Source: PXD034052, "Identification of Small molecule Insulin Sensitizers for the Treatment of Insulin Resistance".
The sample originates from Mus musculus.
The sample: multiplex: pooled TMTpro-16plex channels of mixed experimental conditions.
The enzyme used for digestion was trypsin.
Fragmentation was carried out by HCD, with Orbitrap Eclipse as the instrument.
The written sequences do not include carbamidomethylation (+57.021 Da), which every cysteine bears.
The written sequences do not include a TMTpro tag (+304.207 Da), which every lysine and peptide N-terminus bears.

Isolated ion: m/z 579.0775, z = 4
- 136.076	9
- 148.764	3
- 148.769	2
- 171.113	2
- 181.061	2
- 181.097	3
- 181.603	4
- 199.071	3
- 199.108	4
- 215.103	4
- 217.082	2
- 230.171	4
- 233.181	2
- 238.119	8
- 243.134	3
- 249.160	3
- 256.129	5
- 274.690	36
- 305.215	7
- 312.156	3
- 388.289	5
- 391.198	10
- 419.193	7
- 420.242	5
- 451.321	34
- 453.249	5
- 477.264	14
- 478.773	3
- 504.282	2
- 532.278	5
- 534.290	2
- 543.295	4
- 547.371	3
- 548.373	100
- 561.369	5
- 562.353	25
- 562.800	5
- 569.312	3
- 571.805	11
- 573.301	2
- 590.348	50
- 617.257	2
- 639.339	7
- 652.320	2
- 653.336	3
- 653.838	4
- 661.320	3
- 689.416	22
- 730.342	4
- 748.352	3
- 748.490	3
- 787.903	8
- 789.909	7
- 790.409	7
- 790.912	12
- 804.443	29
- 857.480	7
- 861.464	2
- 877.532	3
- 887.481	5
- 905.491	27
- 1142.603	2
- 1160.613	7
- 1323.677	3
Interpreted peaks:
* 451.321 = y1
* 548.373 = y2
* 274.690 = y2²⁺
* 748.490 = y4
* 877.532 = y5
* 420.242 = b1
* 477.264 = b2
* 590.348 = b3
* 689.416 = b4
* 804.443 = b5
* 905.491 = b6
* 1160.613 = b9
* 1323.677 = b10
* 887.481 = b6-H2O
* 1142.603 = b9-H2O
* 562.353 = a3
* 171.113 = int(GL)
* 181.097 = int(TP-H2O)
* 199.071 = int(DT-H2O)
* 199.108 = int(TP)
* 215.103 = int(VD)
* 217.082 = int(DT)
* 238.119 = int(PTG-H2O)
* 243.134 = int(IE)
* 256.129 = int(PTG)
* 419.193 = int(PTGY)
* 532.278 = int(PTGYI)
* 661.320 = int(PTGYIE)
* 136.076 = imm. Y
* 305.215 = tag ion
Peptide: DGLVDTPTGYIESLPK, 0.99
Modified residues: only the fixed ones | Calculated monoisotopic mass: 2312.2761 Da | Precursor error: +2.1 ppm | Bond coverage: 12 of 15 | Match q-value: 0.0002 | Organism: Mus musculus | Residues whose order the peaks leave open: P7-G9, S13-L14